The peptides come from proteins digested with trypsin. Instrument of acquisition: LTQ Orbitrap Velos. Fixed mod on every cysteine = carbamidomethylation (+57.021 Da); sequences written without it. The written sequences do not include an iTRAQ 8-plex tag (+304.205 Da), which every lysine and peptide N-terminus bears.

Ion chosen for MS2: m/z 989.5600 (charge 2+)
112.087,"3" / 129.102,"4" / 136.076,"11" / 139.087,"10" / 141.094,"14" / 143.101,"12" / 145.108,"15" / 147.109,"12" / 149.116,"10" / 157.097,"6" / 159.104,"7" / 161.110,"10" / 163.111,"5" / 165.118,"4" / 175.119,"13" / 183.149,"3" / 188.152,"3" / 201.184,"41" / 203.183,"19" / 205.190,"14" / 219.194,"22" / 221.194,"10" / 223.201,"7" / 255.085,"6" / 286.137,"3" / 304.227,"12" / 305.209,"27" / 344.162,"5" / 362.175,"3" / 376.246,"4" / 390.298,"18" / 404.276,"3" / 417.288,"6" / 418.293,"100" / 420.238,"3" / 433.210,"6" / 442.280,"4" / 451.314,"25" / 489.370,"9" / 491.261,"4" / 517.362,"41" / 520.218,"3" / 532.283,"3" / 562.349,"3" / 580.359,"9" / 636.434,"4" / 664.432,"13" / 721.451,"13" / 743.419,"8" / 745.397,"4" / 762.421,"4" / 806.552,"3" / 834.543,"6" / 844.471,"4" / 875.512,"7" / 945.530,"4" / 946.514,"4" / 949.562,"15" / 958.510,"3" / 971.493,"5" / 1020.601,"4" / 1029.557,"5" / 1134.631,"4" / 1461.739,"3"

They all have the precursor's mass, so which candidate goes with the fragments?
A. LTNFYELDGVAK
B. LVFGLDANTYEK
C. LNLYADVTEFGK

LVFGLDANTYEK, listed as B. The b and y ions that match come to 2 for A, 15 for B and 2 for C.

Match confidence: 99%
Fragment assignments:
| m/z | ion |
|---|---|
| 136.076 | immonium Y |
| 286.137 | internal-GLD |
| 305.209 | whole tag |
| 390.298 | a1 |
| 418.293 | b1 |
| 451.314 | y1 |
| 489.370 | a2 |
| 517.362 | b2 |
| 562.349 | y2-H2O |
| 580.359 | y2 |
| 636.434 | a3 |
| 664.432 | b3 |
| 721.451 | b4 |
| 743.419 | y3 |
| 834.543 | b5 |
| 844.471 | y4 |
| 949.562 | b6 |
| 958.510 | y5 |
| 1020.601 | b7 |
| 1029.557 | y6 |
| 1134.631 | b8 |
| 1461.739 | y10 |